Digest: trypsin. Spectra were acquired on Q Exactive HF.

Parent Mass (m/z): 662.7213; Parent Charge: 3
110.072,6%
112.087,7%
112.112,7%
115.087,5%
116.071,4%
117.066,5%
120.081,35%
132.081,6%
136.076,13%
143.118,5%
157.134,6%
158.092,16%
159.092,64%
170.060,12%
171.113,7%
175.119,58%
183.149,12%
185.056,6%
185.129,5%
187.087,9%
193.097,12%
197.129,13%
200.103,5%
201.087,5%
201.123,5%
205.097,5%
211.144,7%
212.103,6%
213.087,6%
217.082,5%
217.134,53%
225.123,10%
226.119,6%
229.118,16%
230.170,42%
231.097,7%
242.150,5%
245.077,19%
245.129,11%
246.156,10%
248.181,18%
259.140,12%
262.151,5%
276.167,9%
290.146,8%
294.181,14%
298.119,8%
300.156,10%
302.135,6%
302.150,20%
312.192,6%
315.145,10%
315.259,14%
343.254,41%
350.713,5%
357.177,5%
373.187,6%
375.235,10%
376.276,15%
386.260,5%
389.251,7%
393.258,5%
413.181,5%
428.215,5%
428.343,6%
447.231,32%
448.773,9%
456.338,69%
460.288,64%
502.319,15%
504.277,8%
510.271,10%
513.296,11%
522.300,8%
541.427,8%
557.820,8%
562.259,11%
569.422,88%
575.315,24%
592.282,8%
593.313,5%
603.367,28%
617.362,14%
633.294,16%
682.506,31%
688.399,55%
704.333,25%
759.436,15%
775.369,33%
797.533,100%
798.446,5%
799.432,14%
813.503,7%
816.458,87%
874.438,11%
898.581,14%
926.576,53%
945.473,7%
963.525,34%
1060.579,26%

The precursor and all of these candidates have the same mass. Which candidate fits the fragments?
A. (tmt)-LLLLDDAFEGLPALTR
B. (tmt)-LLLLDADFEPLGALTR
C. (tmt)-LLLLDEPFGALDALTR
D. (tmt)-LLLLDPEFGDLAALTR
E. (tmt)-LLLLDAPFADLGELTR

C ((tmt)-LLLLDEPFGALDALTR). Matched b and y ions by option: 9 for A, 9 for B, 16 for C, 12 for D and 10 for E.

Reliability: 0.99
Peak identities: 797.533: b5, 569.422: b3, 816.458: y8, 456.338: b2, 460.288: y4, 175.119: y1, 688.399: y6, 217.134: int(PF-CO), 926.576: b6, 230.170: tag ion, 343.254: b1, 120.081: imm. F, 963.525: y9, 682.506: b4, 1060.579: y10, 575.315: y5, 302.150: int(PFG), 245.077: int(DE), 229.118: int(LD), 158.092: y1-NH3, 759.436: y7, 315.259: a1, 799.432: y8-NH3, 898.581: a6, 259.140: y2-NH3, 245.129: int(PF), 300.156: int(ALD), 276.167: y2, 541.427: a3, 112.087: imm. R-NH3, 389.251: y3, 373.187: int(PFGA), 428.343: a2, 157.134: int(AL-CO), 242.150: int(GAL), 205.097: int(FG), 798.446: y8-H2O, 357.177: int(GALD), 201.123: int(LD-CO), 185.129: int(AL), 217.082: int(DE-CO)